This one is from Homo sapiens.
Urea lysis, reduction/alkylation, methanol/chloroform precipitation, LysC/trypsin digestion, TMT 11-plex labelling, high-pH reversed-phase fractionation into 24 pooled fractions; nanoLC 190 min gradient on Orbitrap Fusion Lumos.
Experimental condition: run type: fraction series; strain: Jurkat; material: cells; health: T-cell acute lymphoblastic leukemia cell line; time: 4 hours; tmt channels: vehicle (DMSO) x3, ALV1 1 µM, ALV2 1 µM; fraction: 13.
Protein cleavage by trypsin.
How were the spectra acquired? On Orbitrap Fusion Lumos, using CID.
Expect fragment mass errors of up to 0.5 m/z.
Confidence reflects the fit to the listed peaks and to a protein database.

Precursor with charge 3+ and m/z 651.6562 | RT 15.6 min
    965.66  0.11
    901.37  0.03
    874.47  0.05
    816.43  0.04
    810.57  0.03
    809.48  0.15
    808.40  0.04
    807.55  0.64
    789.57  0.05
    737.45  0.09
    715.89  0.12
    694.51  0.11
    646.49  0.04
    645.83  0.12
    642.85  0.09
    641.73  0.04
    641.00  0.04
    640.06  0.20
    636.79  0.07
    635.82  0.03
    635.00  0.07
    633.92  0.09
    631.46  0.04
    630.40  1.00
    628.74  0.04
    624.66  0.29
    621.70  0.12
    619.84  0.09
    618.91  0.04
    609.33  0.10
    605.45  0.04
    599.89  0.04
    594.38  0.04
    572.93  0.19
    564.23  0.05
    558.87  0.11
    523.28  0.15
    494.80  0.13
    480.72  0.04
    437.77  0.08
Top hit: [TMT6plex]-SYEQHNGVDGNM[Oxidation]K[TMT6plex]
How sure: very strong
Lower-ranked matches: nothing close
Modifications: a TMT 6/10/11-plex tag on the N-terminus, oxidation on M12 and a TMT 6/10/11-plex tag on K13; Error: +0.2 ppm; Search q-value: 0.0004; Neutral mass: 1951.947 Da; Order not fixed by the main ion series: S1-E3, Q4-H5, G7-V8, G10-N11
Annotated peaks: y4 (694.51), y5 +D (809.48), y7 +GV (965.66), b3 +[TMT6plex]-SYE (609.33), b5 +QH (874.47), b5++ (437.77), b6++ +N (494.80), b8++ +GV (572.93), b9++ +D (630.40), b11++ +GN (715.89), b12++ +M[Oxidation] (789.57), y2 or b7++ (523.28), b4 or y11++ (737.45), precursor-H2O+++ (645.83), y5 isotope (810.57)